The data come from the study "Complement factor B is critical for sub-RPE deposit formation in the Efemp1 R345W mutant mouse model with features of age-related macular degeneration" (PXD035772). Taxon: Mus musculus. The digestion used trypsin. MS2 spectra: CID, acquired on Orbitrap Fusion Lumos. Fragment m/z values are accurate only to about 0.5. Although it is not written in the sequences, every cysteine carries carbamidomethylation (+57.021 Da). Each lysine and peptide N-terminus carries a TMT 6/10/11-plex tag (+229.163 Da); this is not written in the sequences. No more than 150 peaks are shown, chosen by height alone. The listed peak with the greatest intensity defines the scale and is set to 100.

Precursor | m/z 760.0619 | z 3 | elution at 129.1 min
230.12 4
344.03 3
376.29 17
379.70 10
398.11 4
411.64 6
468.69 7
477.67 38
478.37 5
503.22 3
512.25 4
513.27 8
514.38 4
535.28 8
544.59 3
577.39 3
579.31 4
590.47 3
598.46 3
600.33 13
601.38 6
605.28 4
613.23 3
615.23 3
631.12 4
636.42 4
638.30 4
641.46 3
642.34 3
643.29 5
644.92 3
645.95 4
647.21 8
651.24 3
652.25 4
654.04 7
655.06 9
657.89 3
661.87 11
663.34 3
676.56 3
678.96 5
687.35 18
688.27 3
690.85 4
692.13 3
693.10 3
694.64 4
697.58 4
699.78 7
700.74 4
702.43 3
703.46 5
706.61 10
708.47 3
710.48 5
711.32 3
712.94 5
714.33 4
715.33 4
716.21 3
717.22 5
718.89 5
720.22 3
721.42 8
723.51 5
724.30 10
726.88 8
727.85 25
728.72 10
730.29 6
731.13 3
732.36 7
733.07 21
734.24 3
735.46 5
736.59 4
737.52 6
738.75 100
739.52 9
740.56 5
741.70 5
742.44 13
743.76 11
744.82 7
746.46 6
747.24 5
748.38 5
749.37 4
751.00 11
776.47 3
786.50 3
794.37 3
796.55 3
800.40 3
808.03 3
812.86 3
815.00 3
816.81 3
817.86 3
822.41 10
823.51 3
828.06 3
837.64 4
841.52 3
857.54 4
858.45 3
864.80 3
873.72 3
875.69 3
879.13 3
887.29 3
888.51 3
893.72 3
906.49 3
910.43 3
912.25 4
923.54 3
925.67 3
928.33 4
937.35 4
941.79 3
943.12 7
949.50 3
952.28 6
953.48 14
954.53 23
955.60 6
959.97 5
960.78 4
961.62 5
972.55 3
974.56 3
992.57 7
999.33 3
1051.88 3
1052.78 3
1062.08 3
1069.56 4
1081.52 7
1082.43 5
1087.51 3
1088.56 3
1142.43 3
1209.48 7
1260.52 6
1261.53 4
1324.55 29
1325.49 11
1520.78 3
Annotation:
376.29  y1+
513.27  y2+
600.33  y3+
687.35  y4+
379.70  y5++
857.54  y6+
954.53  y7+
1069.56  y8+
535.28  y8++
822.41  b5+
953.48  b6+
1081.52  b7+
1209.48  b8+
1324.55  b9+
1520.78  b11+
477.67  y7++ or b6++
514.38  y2+ 13C
601.38  y3+ 13C
688.27  y4+ 13C
823.51  b5+ 13C
858.45  y6+ 13C
955.60  y7+ 13C
1082.43  b7+ 13C
1325.49  b9+ 13C
Plausible peptides:
1) LW(kyn)M(ox)AAMQQDPVASSHK 75%
Measured neutral mass: 2277.164 Da